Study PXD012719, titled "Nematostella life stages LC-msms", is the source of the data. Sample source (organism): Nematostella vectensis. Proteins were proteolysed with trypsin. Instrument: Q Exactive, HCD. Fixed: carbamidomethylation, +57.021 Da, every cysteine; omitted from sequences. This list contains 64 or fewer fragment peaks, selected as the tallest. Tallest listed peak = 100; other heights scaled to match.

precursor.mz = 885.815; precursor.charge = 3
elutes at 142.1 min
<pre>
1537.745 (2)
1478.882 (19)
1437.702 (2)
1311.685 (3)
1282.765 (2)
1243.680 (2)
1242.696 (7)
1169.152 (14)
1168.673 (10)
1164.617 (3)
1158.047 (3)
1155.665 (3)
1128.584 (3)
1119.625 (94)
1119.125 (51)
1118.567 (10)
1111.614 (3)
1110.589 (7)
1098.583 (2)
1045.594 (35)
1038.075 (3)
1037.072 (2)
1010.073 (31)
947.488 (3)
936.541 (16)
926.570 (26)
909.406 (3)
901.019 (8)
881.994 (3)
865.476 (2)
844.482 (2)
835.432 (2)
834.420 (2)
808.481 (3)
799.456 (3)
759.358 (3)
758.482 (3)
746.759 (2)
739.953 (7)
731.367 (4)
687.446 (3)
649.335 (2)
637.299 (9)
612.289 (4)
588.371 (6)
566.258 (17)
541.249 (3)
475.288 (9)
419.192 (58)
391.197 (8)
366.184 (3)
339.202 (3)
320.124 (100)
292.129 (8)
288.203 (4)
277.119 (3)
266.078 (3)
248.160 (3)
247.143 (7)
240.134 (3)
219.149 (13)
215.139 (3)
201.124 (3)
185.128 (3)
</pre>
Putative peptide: [+43.0058]-EFVFAFANAHPVKDLPAAVLNLTK
Estimated confidence: 90%
Formula: C125H191N31O33
Calculated monoisotopic mass: 2654.4221 Da
Matched intensity: 82%
Bond coverage: 15 of 23
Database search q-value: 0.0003
Source protein: Perilipin (NEMVEDRAFT_v1g237612, A7SZB9)
Protein positions: 277-300
Taxon: Nematostella vectensis
Ion assignments:
<pre>
1537.745 (2) ?
1478.882 (19) y14
1437.702 (2) ?
1311.685 (3) ?
1282.765 (2) y12
1243.680 (2) ?
1242.696 (7) ?
1169.152 (14) ?
1168.673 (10) y22^2+
1164.617 (3) ?
1158.047 (3) ?
1155.665 (3) ?
1128.584 (3) ?
1119.625 (94) y21^2+ isotope
1119.125 (51) y21^2+
1118.567 (10) ?
1111.614 (3) ?
1110.589 (7) ?
1098.583 (2) ?
1045.594 (35) y20^2+
1038.075 (3) ?
1037.072 (2) y20-NH3^2+
1010.073 (31) y19^2+
947.488 (3) ?
936.541 (16) y18^2+
926.570 (26) y9
909.406 (3) ?
901.019 (8) y17^2+
881.994 (3) ?
865.476 (2) ?
844.482 (2) ?
835.432 (2) ?
834.420 (2) ?
808.481 (3) y15^2+
799.456 (3) ?
759.358 (3) ?
758.482 (3) y7
746.759 (2) ?
739.953 (7) y14^2+
731.367 (4) ?
687.446 (3) y6
649.335 (2) ?
637.299 (9) b5
612.289 (4) ?
588.371 (6) y5
566.258 (17) b4
541.249 (3) ?
475.288 (9) y4
419.192 (58) b3
391.197 (8) a3
366.184 (3) FAF internal
339.202 (3) PAAV internal
320.124 (100) b2
292.129 (8) a2
288.203 (4) ?
277.119 (3) ?
266.078 (3) ?
248.160 (3) y2
247.143 (7) FV internal
240.134 (3) PAA internal
219.149 (13) FV-CO internal
215.139 (3) LT internal
201.124 (3) ?
185.128 (3) ?
</pre>